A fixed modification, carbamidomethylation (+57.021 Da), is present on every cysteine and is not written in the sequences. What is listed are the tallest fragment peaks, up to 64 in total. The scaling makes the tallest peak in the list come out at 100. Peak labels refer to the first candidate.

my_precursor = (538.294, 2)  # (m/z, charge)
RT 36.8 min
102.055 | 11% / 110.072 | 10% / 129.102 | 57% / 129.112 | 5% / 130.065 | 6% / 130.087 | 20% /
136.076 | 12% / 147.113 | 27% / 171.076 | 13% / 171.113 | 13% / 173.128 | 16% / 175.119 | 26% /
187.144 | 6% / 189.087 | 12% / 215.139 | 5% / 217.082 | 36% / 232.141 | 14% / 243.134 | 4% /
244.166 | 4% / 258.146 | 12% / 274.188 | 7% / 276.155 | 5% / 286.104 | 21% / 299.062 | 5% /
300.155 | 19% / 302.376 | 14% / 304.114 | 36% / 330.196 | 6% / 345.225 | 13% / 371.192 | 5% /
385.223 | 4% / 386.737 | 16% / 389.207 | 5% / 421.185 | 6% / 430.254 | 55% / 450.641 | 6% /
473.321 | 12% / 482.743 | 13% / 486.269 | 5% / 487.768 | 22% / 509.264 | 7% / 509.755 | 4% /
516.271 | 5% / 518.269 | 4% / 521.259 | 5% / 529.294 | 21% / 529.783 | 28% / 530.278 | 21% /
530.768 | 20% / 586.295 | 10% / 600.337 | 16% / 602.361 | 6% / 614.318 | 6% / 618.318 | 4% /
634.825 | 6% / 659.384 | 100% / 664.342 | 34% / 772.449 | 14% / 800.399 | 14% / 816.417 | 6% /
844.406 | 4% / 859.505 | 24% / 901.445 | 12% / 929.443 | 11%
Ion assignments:
* 175.119 = y1 +R
* 232.141 = y2 +G
* 345.225 = y3 +L
* 473.321 = y4 +K
* 602.361 = y5 +E
* 659.384 = y6 +G
* 330.196 = y6^2
* 386.737 = y7^2 +I
* 859.505 = y8 +S
* 430.254 = y8^2
* 487.768 = y9^2 +D
* 217.082 = b2 +TD
* 304.114 = b3 +S
* 286.104 = b3-H2O
* 189.087 = a2
* 529.783 = precursor-NH3^2
* 171.113 = internal IG
* 258.146 = internal EK
* 300.155 = internal IGE
* 102.055 = Imm-E
* 129.112 = Imm-R
Sequence: TDSIGEKLGR, probability 0.90
PTMs: none; Molecular formula: C44H78N14O17; Intensity explained: 50%; Bonds covered: 9 of 9; Protein's organism: Homo sapiens; Neutral mass: 1074.573 Da; Residues whose order the peaks leave open: none

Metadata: The biological source of the sample is Homo sapiens. Sample details: material: cultured breast cancer cells. enzyme=trypsin. The spectra were recorded with HCD fragmentation.